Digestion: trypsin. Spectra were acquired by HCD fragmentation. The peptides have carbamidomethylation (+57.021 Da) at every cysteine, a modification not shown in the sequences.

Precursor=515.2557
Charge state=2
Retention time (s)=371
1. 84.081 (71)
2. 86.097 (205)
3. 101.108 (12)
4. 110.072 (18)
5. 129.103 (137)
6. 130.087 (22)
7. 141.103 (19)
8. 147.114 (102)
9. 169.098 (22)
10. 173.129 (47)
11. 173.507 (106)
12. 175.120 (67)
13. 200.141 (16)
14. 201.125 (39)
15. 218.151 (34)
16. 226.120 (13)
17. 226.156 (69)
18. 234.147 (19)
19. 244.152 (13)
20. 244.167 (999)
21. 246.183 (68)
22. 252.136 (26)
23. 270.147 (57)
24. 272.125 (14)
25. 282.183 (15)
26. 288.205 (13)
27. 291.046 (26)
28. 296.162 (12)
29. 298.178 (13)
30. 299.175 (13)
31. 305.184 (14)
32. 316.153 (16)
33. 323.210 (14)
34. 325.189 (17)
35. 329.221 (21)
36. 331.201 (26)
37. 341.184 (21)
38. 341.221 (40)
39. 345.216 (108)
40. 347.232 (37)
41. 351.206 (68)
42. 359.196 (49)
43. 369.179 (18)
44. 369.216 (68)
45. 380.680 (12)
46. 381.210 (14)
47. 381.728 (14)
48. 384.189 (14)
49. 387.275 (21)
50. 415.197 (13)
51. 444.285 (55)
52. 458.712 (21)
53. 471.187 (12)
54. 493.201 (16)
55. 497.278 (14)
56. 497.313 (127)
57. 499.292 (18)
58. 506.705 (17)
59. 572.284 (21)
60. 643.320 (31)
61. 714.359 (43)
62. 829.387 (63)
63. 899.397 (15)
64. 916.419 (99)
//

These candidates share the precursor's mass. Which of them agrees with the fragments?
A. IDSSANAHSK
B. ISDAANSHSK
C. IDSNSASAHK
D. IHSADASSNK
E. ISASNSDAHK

Option: B; peptide: ISDAANSHSK.

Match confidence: 0.99
Peak assignments: K-NH3 immonium 84.081 | L/I immonium 86.097 | K immonium 101.108 | H immonium 110.072 | y_1-H2O+ 129.103 | y_1-NH3+ 130.087 | y_1+ 147.114 | a_2+ 173.129 | b_2+ 201.125 | y_2+ 234.147 | b_3+ 316.153 | b_4-H2O+ 369.179 | y_8++ 415.197 | y_9++ 458.712 | y_5+ 572.284 | y_6+ 643.320 | y_7+ 714.359 | y_8+ 829.387 | y_9-NH3+ 899.397 | y_9+ 916.419